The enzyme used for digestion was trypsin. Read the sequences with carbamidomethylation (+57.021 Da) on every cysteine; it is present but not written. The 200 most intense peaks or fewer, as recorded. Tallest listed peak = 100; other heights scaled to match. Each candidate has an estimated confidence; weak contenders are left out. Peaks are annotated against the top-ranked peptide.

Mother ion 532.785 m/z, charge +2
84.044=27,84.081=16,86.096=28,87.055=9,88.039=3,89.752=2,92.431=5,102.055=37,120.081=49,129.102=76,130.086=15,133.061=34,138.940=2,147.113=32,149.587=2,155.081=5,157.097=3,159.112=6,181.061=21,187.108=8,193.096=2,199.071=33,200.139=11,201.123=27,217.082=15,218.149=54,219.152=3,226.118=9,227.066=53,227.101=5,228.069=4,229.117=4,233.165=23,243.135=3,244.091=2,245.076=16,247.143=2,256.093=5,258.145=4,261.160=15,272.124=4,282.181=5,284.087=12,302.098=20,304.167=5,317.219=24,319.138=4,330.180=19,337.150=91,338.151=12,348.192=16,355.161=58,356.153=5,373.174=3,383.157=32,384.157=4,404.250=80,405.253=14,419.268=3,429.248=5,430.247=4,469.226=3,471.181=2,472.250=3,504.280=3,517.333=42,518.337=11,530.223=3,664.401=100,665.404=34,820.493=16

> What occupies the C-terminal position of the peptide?
Lysine (K).

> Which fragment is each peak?
147.11 y1 +K, 218.15 y2 +A, 317.22 y3 +V, 404.25 y4 +S, 517.33 y5 +I, 664.40 y6 +F, 820.49 y8 +GV, 245.08 b2 +ED, 302.10 b3 +G, 129.10 y1-H2O, 130.09 y1-NH3, 200.14 y2-H2O, 201.12 y2-NH3, 227.07 b2-H2O, 284.09 b3-H2O, 383.16 b4-H2O, 530.22 b5-H2O, 102.06 a1, 217.08 a2, 157.10 internal-GV, 159.11 internal-SV-CO, 187.11 internal-SV, 233.17 internal-FI-CO, 247.14 internal-VF, 258.15 internal-SVA, 261.16 internal-FI, 272.12 internal-DGV, 304.17 internal-GVF, 330.18 internal-FIS-H2O, 348.19 internal-FIS, 84.04 E-H2O immonium, 84.08 K-NH3 immonium, 86.10 L/I immonium, 88.04 D immonium, 120.08 F immonium, 219.15 y2 iso1, 228.07 b2-H2O iso1, 384.16 b4-H2O iso1, 405.25 y4 iso1, 518.34 y5 iso1, 665.40 y6 iso1

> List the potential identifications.
1. EDGVFISVAK (0.99)

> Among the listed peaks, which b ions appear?
b2 and b3.

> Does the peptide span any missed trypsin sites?
It has none.

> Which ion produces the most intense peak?
The signal at m/z 664.401 is annotated y6: the last 6 residues (FISVAK), charge 1+.

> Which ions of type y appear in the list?
y1, y2, y3, y4, y5, y6 and y8.